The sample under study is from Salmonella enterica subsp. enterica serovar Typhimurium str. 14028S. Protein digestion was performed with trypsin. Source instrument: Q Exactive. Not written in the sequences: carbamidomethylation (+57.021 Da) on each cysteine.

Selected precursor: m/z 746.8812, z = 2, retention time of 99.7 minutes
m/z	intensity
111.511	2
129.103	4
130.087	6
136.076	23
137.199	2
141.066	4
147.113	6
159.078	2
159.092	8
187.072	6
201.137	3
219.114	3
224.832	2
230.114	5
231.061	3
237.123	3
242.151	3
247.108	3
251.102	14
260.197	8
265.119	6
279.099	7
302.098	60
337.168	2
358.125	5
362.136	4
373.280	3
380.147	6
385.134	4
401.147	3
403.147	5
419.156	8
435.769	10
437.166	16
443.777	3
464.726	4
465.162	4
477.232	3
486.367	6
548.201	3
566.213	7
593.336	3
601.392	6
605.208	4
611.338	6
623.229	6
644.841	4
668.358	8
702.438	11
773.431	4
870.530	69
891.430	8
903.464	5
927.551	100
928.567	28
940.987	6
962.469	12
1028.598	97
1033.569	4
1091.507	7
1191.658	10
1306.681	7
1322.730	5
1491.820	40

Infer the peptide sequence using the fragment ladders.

With a charge of 2+, the precursor at m/z 746.8812 amounts to 1491.748 Da as a neutral molecule.

For the y series, read from the C-terminus and start from water plus a proton (19.018):
y1 147.113: +128.095 = K
y2 260.197: +113.084 = L/I
y3 373.280: +113.083 = L/I
y4 486.367: +113.087 = L/I
y5 601.392: +115.025 = D
y6 702.438: +101.046 = T
y8 870.530: +168.092 = perhaps A + P (order unknown)
y9 927.551: +57.021 = G
y10 1028.598: +101.047 = T
y11 1191.658: +163.060 = Y
y12 1306.681: +115.023 = D
Step from the last y ion to MH+: 186.07 = perhaps W, or A + D, or E + G (order unknown)

b ladder (N-terminus first), start = proton (1.007):
b ion 187.072: +186.065 = perhaps W, or A + D, or E + G (order unknown)
b ion 302.098: +115.026 = D
b ion 465.162: +163.064 = Y
b ion 566.213: +101.051 = T
b ion 623.229: +57.016 = G

Together the steps give (186.065 Da)DYTG(168.092 Da)TDLLLK, with each open stretch written as its mass. Leu and Ile weigh the same, so both are written L.

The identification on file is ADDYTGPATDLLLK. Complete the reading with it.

AD weighs 186.064, for the gap of 186.065.
PA weighs 168.090, for the gap of 168.092.
Its calculated mass is 1491.746 Da, and the precursor gives 1491.748.

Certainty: very strong
Interpreted peaks: 129.10 -> y1-H2O, 130.09 -> y1-NH3, 136.08 -> imm Y, 147.11 -> y1, 159.08 -> a2, 187.07 -> b2, 231.06 -> internal DD, 237.12 -> internal YT-CO, 247.11 -> internal YT-H2O, 251.10 -> internal DY-CO, 260.20 -> y2, 265.12 -> internal YT, 279.10 -> internal DY, 302.10 -> b3, 362.14 -> internal DYT-H2O, 373.28 -> y3, 380.15 -> internal DYT, 435.77 -> y8^2+, 437.17 -> a4, 465.16 -> b4, 486.37 -> y4, 548.20 -> b5-H2O, 566.21 -> b5, 601.39 -> y5, 611.34 -> internal PATDLL, 623.23 -> b6, 644.84 -> y12-H2O^2+, 702.44 -> y6, 870.53 -> y8, 927.55 -> y9, 1028.60 -> y10, 1191.66 -> y11, 1306.68 -> y12